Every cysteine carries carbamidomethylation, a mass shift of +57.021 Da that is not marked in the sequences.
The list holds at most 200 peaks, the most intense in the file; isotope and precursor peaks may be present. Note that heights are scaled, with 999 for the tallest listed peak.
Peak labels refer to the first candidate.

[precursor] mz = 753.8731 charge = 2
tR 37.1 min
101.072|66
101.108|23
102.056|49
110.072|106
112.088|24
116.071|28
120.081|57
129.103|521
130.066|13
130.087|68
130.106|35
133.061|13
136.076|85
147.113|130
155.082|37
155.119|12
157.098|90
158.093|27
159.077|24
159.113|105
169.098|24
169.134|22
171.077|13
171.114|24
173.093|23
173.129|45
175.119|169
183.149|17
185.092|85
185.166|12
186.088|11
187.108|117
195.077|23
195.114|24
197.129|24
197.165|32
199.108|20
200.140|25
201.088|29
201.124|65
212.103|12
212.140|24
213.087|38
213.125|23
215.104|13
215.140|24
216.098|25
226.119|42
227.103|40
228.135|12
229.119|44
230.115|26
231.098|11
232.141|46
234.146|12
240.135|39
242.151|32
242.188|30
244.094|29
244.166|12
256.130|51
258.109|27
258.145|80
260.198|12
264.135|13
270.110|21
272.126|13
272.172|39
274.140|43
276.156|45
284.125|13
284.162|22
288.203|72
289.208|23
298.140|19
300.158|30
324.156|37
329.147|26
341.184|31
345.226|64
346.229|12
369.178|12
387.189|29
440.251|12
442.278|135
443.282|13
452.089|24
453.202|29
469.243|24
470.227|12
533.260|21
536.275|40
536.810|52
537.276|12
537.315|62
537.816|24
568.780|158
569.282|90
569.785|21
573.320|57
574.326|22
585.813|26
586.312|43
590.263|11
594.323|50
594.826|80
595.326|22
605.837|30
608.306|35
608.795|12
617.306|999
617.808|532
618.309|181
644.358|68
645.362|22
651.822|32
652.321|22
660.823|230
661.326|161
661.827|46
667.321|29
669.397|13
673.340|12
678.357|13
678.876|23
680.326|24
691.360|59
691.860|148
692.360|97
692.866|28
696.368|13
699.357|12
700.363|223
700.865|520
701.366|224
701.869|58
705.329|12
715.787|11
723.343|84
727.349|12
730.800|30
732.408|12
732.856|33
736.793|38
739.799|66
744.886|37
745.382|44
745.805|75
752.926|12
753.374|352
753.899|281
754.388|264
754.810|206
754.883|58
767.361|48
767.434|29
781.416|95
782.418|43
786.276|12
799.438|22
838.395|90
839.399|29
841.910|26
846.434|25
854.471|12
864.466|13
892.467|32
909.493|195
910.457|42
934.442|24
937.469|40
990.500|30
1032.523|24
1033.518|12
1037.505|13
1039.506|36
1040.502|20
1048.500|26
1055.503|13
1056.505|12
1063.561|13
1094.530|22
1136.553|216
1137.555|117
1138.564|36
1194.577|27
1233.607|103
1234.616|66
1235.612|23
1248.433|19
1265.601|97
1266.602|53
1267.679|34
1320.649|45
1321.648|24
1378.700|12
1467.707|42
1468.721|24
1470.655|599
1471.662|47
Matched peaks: 175.12 [y1+], 232.14 [y2+], 345.23 [y3+], 442.28 [y4+], 573.32 [y5+], 644.36 [y6+], 781.42 [y7+], 910.46 [y8+], 1039.51 [y9+], 1136.55 [y10+], 568.78 [y10++], 1233.61 [y11+], 617.31 [y11++], 1320.65 [y12+], 660.82 [y12++], 187.11 [b2+], 274.14 [b3+], 158.09 [y1-NH3+], 608.31 [y11-H2O++], 608.80 [y11-NH3++], 651.82 [y12-H2O++], 169.10 [b2-H2O+], 256.13 [b3-H2O+], 159.11 [a2+], 284.16 [int(VSP)], 324.16 [int(PPE)], 453.20 [int(PPEE)], 102.06 [immonium E], 110.07 [immonium H], 112.09 [immonium R-NH3], 346.23 [y3+ M+1], 443.28 [y4+ M+1], 569.28 [y10++ M+1], 569.79 [y10++ M+2], 574.33 [y5+ M+1], 617.81 [y11++ M+1], 618.31 [y11++ M+2], 645.36 [y6+ M+1], 652.32 [y12-H2O++ M+1], 661.33 [y12++ M+1], 661.83 [y12++ M+2], 782.42 [y7+ M+1], 1040.50 [y9+ M+1], 1137.56 [y10+ M+1], 1138.56 [y10+ M+2], 1234.62 [y11+ M+1], 1235.61 [y11+ M+2], 1321.65 [y12+ M+1]
Peptide call: SVSPPEEHAMPIGR (0.99)
Molecular formula: C64H103N19O21S | Share of listed intensity explained: 36% | Source protein: Transcription factor ETV6 (ETV6, P41212) | Residues: 321-334 | Protein's organism: Homo sapiens | Observed mass: 1505.732 Da

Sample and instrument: The sample under study is from Homo sapiens. Conditions of this sample: material: bladder tissue; method: LC-MS/MS, Q Exactive HF. Fragmentation: HCD.